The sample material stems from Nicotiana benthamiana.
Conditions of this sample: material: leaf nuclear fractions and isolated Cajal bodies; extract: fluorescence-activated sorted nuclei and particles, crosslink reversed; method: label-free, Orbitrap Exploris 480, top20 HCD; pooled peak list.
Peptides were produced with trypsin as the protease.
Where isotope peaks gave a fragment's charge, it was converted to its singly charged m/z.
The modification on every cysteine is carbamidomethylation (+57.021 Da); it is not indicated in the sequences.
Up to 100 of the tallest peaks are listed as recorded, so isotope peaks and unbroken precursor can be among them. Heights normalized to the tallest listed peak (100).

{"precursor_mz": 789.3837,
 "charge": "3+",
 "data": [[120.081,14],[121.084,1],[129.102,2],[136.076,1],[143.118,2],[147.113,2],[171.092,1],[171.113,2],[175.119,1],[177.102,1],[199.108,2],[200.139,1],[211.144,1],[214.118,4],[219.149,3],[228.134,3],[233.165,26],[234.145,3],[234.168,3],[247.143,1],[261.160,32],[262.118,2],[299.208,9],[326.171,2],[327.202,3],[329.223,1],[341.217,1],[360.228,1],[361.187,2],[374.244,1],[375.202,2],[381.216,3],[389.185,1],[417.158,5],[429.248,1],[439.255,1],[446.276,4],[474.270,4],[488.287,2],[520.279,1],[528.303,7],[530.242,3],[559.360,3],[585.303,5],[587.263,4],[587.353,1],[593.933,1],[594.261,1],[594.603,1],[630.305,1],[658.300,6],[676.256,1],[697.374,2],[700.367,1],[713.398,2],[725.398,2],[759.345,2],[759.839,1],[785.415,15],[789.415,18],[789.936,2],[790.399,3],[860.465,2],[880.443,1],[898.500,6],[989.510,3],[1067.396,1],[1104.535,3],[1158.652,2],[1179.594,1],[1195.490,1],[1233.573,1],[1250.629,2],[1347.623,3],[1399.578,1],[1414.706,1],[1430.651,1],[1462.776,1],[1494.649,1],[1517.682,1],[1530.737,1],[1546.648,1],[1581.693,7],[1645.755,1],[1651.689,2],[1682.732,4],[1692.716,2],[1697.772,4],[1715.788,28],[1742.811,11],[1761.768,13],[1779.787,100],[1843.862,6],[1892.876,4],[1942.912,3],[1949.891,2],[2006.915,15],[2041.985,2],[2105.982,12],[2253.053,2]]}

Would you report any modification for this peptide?
Yes. Modification(s): oxidation on M10.

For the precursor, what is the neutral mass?
That works out to 2365.129 Da: (m/z − 1.00728) × 3.

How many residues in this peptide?
Residue count: 21.

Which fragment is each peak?
y15 1779.787 | b2 261.160 | y15-CH4SO 1715.788 | a2 233.165 | y18 2006.915 | imm F 120.081 | y15-H2O 1761.768 | y19 2105.982 | y13 1581.693 | y5 585.303 | y14 1682.732 | a5 446.276 | VGG internal 214.118 | b5 474.270 | y16 1892.876 | y18-CH4SO 1942.912 | VGGI internal 327.202 | a2 13C 234.168 | y11 1347.623 | y2 234.145 | y3 381.216 | a6 559.360 | FV-CO internal 219.149 | y8 989.510 | y9 1104.535 | GGI internal 228.134 | y19-CH4SO 2041.985 | y1-H2O 129.102 | y6 713.398 | FVGG internal 361.187 | y7 860.465 | GI internal 171.113 | y17 1949.891 | GI-CO internal 143.118 | y20 2253.053 | PT internal 199.108 | y1 147.113 | b3 360.228 | FV internal 247.143 | b6 587.353 | PTSM(+15.99)NE internal 676.256 | y10 1233.573 | IP internal 211.144 | y13-CH4SO 1517.682 | imm F 13C 121.084 | y12 1494.649 | y12-CH4SO 1430.651

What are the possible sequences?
{"IFVGGIPTSM(+15.99)NEDEFKGFFSK": "almost certain"}

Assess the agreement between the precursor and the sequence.
The deviation from the calculated m/z of 789.3840 is -0.3 ppm.

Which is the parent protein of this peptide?
Heterogeneous nuclear ribonucleoprotein 1-like (LOC104220629, A0A1U7W5C3, Nicotiana sylvestris), residues 105 to 125; it is shared, with other genes numbering 1.

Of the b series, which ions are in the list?
b2, b3, b5 and b6.

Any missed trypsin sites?
1 found, after K16.